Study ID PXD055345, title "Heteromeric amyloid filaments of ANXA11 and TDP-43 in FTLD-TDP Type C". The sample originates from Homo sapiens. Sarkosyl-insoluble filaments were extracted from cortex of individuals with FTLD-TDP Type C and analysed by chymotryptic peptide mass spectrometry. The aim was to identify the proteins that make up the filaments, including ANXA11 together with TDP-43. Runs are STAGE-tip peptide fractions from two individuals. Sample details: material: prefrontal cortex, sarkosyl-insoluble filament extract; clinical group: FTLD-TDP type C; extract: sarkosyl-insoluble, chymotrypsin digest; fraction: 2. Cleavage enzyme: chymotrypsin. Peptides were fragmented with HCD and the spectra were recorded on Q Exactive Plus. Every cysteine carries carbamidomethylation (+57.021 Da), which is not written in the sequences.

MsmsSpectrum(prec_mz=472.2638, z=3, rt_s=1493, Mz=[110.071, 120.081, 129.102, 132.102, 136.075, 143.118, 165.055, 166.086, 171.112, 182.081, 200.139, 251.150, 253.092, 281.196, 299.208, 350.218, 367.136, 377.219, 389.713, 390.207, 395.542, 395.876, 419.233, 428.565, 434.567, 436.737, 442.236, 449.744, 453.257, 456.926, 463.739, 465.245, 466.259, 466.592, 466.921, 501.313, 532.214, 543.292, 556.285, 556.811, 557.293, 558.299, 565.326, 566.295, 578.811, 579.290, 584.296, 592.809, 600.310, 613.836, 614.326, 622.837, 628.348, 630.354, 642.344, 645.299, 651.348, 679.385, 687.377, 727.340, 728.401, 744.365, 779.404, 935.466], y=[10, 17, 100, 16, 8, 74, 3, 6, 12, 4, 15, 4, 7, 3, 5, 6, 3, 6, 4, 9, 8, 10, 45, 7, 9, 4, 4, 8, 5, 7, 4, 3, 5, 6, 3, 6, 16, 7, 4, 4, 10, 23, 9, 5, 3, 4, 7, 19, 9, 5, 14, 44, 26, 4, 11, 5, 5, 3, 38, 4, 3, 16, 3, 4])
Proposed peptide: GLDRTGKGERNVL - 99%
Modifications: none; Error: +0.5 ppm; Share of listed intensity explained: 42%; Cleavages seen: 11 of 12; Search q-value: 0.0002; Source protein: Heat shock 70 kDa protein 1A (HSPA1A, P0DMV8); Residues: 184-196
Labelled peaks:
mz,ion
143.118,a2
622.837,y11 2+
687.377,y6
592.809,b11 2+
132.102,y1
614.326,y11-NH3 2+
171.112,b2
642.344,b12 2+
565.326,y10 2+
600.310,b6
543.292,b5
584.296,b11-NH3 2+
377.219,y10 3+
466.592,p-NH3 3+
501.313,y4
453.257,y12 3+
613.836,y11-H2O 2+
466.259,p-H2O 3+
630.354,y5
442.236,b4
556.811,y10-NH3 2+
679.385,y12 2+
728.401,b7
Likely also present: AKVIHDNF, 2+, precursor 472.25. Ions: y1 166.086, b2 200.139, b3 299.208, y4 532.214, y5 645.299, y6 744.365